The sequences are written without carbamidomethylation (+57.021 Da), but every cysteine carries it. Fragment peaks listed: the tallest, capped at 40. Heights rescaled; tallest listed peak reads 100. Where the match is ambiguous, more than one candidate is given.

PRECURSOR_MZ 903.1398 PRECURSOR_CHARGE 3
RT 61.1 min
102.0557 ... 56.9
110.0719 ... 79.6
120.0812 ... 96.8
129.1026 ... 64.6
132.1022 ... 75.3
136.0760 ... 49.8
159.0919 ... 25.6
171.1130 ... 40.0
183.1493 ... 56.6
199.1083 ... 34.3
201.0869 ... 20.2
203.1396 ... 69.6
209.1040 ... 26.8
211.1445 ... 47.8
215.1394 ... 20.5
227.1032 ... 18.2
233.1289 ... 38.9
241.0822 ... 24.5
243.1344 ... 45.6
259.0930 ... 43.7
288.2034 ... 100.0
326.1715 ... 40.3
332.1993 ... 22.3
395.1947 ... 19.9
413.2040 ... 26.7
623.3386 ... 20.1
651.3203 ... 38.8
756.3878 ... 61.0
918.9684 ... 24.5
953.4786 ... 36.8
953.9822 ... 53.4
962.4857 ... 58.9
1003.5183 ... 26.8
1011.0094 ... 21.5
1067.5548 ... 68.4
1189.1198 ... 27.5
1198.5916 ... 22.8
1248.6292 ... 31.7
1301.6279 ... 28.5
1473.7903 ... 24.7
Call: KSPRGSPEWFEPLPLDSPIIEEAL (prob. 90%)
Calculated monoisotopic mass: 2706.3905 Da; Bond coverage: 8 of 23; Observed mass: 2706.398 Da; Order not fixed by the main ion series: K1-E11, P12-L13, P14-D16, I20-E22
Labelled peaks: y1+ (132.1022) | y2+ (203.1396) | b11+ (1301.6279) | b11++ (651.3203) | b13++ (756.3878) | b16++ (918.9684) | b17++ (962.4857) | b18++ (1011.0094) | b19++ (1067.5548) | y21-H2O++ (1189.1198) | b2-NH3+ (199.1083) | b17-H2O++ (953.4786) | int(PL-CO) (183.1493) | int(EA) (201.0869) | int(PL) (211.1445) | int(IE-CO) (215.1394) | int(PE) (227.1032) | int(EE-H2O) (241.0822) | int(IE) (243.1344) | int(EE) (259.0930) | int(PLD) (326.1715) | int(PLDS) (413.2040) | int(PLPLDS) (623.3386) | E immonium (102.0557) | F immonium (120.0812) | W immonium (159.0919) | b17-H2O++ iso1 (953.9822)

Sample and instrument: The biological source of the sample is Macrostomum lignano. The sample: strain: DV1; material: tail tissue; extract: deglycosylated. The digestion used Lys-N. Data were collected with HCD fragmentation on Q Exactive.